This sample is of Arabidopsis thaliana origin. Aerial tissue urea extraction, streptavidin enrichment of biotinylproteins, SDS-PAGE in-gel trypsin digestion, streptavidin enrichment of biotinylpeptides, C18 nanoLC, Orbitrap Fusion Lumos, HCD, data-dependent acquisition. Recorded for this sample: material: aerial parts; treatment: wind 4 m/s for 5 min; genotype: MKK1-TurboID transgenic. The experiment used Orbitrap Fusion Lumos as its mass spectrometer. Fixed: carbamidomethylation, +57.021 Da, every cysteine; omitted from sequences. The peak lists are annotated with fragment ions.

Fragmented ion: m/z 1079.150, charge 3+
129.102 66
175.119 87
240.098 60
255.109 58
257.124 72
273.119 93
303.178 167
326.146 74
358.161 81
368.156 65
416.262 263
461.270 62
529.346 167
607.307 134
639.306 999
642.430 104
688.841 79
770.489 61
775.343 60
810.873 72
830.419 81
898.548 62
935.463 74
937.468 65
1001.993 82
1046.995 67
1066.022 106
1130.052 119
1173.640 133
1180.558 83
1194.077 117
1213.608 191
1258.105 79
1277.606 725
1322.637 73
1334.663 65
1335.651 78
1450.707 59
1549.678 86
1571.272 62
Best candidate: unidentified